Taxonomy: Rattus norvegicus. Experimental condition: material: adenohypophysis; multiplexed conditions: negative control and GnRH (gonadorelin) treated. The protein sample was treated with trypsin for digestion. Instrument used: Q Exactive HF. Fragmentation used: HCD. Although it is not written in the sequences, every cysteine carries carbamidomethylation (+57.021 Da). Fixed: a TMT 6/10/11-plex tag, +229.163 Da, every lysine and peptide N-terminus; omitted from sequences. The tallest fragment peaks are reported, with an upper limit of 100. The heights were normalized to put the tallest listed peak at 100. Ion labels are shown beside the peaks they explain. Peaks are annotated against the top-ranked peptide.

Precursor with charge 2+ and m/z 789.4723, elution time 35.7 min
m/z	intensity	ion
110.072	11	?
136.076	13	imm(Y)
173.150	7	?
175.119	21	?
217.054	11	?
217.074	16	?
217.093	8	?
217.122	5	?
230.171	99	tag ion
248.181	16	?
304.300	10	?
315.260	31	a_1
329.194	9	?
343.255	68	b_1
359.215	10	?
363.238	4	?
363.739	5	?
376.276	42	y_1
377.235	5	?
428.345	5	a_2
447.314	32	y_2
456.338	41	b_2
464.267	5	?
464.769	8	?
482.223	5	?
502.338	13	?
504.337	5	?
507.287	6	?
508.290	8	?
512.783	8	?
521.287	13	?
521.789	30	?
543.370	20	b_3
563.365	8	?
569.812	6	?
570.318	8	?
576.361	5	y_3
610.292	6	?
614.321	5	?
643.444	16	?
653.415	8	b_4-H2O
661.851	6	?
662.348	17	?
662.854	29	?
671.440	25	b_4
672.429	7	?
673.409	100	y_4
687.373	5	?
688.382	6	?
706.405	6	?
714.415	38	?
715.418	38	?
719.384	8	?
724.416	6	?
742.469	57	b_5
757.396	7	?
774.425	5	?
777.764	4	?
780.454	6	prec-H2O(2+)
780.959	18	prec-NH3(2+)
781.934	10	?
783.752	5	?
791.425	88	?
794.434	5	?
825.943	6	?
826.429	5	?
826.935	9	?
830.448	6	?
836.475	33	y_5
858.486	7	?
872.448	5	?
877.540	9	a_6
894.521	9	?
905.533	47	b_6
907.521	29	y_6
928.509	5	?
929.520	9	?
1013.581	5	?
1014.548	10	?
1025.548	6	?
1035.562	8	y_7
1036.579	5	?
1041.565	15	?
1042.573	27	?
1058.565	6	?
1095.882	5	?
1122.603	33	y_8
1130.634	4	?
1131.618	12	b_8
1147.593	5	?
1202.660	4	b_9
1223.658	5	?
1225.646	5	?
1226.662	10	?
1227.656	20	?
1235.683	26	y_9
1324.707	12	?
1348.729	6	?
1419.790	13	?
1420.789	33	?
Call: IISQAYPEAK
Reliability: 0.99
PTMs: only the fixed ones
Formula: C67[13C]8H122N14[15N]2O20
Monoisotopic mass: 1576.9230 Da
Precursor error: +4.4 ppm
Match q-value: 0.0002
Precursor neutral mass: 1576.930 Da
Order not fixed by the main ion series: none
Looks chimeric with: RGNPVSSNPPAEVDPDTILR (3+, m/z 788.43): y_1 175.119, y_4 502.338, y_6 714.415, y_8 928.509, b_8 1041.565, y_11 1225.646